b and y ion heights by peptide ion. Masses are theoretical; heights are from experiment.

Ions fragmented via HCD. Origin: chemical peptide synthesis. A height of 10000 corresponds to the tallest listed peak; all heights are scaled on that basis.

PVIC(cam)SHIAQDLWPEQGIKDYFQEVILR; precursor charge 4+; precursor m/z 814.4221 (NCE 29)
175.119[756][y1] 197.128[2932][b2] 250.681[60][y4 2+] 288.203[406][y2]
310.213[559][b3] 347.671[1523][b6 2+] 379.232[106][y6 2+] 401.287[635][y3]
404.213[894][b7 2+] 439.731[820][b8 2+] 452.766[86][y7 2+] 470.243[216][b4]
500.355[836][y4] 503.761[742][b9 2+] 557.275[121][b5] 561.274[7056][b10 2+]
612.328[2356][y15 3+] 617.816[1771][b11 2+] 629.398[773][y5] 655.859[499][y10 2+]
674.355[627][y16 3+] 694.334[1194][b6] 710.856[1154][b12 2+] 730.033[88][b19 3+]
740.912[506][y12 2+] 750.392[147][y18 3+] 757.457[844][y6] 759.382[195][b13 2+]
793.078[84][y19 3+] 804.941[981][y13 2+] 807.418[617][b7] 854.451[91][y21 3+]
869.462[656][y14 2+] 878.455[538][b8] 904.525[600][y7] 917.989[10000][y15 2+]
929.148[135][y23 3+] 982.492[307][y24 3+] 1006.514[252][b9] 1011.028[1949][y16 2+]
1020.187[981][y25 3+] 1053.209[274][y26 3+] 1067.570[1041][y17 2+] 1067.588[1041][y8]
1121.541[871][b10] 1125.084[497][y18 2+] 1182.615[681][y9] 1189.113[339][y19 2+]
1224.632[734][y20 2+] 1234.625[1964][b11] 1281.174[132][y21 2+] 1310.710[567][y10]
1420.704[645][b12] 1480.816[185][y12] 1834.970[88][y15]

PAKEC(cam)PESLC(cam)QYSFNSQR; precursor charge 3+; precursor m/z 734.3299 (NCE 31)
169.097[789][b2] 175.119[1493][y1] 297.192[826][b3] 303.178[491][y2]
326.164[114][y5 2+] 342.163[171][b6 2+] 390.210[1359][y3] 406.684[750][b7 2+]
426.235[858][b4] 450.200[1414][b8 2+] 451.212[157][y7 2+] 504.252[2861][y4]
506.742[1606][b9 2+] 586.265[2766][b5] 586.757[1683][b10 2+] 595.256[1582][y9 2+]
650.787[1138][b11 2+] 651.321[3789][y5] 651.798[352][y10 2+] 683.318[231][b6]
732.318[327][b12 2+] 738.353[10000][y6] 775.834[201][b13 2+] 808.362[571][y13 2+]
812.361[730][b7] 899.393[1063][b8] 901.416[7505][y7] 1012.477[2808][b9]
1016.946[194][y16 2+] 1029.475[3394][y8] 1172.507[1169][b10] 1189.505[2322][y9]
1300.566[391][b11] 1302.590[379][y10]

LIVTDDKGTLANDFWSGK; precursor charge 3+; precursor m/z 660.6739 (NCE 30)
147.113[1609][y1] 204.134[1118][y2] 227.175[5166][b2] 291.166[1962][y3]
477.246[1384][y4] 624.314[1184][y5] 662.338[1046][y12 2+] 719.852[1184][y13 2+]
752.388[1348][b14 2+] 777.365[1707][y14 2+] 827.889[3511][y15 2+] 842.462[785][b8]
877.423[10000][y16 2+] 924.421[1267][y8] 933.965[1466][y17 2+] 1037.505[1019][y9]
1195.574[2039][y11]

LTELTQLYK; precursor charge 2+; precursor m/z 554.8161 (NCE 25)
147.113[855][y1] 215.139[5215][b2] 276.163[10][y4 2+] 310.176[1147][y2]
326.687[100][y5 2+] 344.182[1246][b3] 383.229[32][y6 2+] 423.260[620][y3]
447.750[195][y7 2+] 457.266[431][b4] 498.274[1283][y8 2+] 551.319[796][y4]
558.313[126][b5] 652.366[3362][y5] 686.372[195][b6] 765.451[3682][y6]
799.456[203][b7] 894.493[10000][y7] 962.519[104][b8] 995.541[3591][y8]

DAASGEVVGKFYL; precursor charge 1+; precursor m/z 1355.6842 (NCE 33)
187.071[1248][b2] 258.108[1581][b3] 295.165[629][y2] 345.140[3010][b4]
402.162[1042][b5] 442.234[1019][y3] 531.205[10000][b6] 570.329[3047][y4]
627.350[5684][y5] 630.273[8696][b7] 726.419[2220][y6] 729.341[2649][b8]
786.363[930][b9] 825.487[633][y7] 914.458[560][b10] 954.529[148][y8]
1011.551[260][y9] 1061.526[4871][b11] 1098.583[343][y10] 1169.620[179][y11]
1224.589[1243][b12] 1240.657[288][y12]

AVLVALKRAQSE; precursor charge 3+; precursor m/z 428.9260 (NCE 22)
148.060[25][y1] 171.113[917][b2] 235.092[38][y2] 284.197[203][b3]
359.696[9][y6 2+] 363.151[7][y3] 383.265[24][b4] 416.238[83][y7 2+]
434.188[8][y4] 451.756[762][y8 2+] 454.302[9][b5] 501.291[1583][y9 2+]
557.833[10000][y10 2+] 569.359[12][b11 2+] 590.289[58][y5] 607.367[634][y11 2+]
718.384[90][y6] 831.468[57][y7] 902.505[157][y8] 1001.574[9][y9]

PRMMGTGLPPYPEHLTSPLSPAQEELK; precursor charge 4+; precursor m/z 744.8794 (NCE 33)
147.113[972][y1] 254.161[466][b2] 260.197[994][y2] 366.170[411][b7 2+]
385.202[408][b3] 389.239[592][y3] 407.719[2759][y7 2+] 422.712[225][b8 2+]
451.235[862][y8 2+] 471.238[498][b9 2+] 518.282[789][y4] 556.303[1057][y10 2+]
573.264[193][b5] 599.819[157][y11 2+] 601.296[198][b11 2+] 646.341[962][y5]
674.311[275][b6] 711.700[389][y19 3+] 717.378[1171][y6] 731.333[6895][b7]
775.415[419][y14 2+] 782.874[342][b14 2+] 814.430[5596][y7] 839.416[534][b15 2+]
844.417[10000][b8] 888.462[1271][y16 2+] 889.939[543][b16 2+] 901.463[3171][y8]
933.456[401][b17 2+] 969.994[473][y17 2+] 1014.547[831][y9] 1018.520[1368][y18 2+]
1038.522[359][b10] 1038.524[359][b19 2+] 1067.047[2313][y19 2+] 1111.599[1678][y10]
1198.631[812][y11] 1201.586[372][b11] 1202.623[263][y22 2+] 1299.679[803][y12]
1412.763[241][y13] 1775.917[205][y16]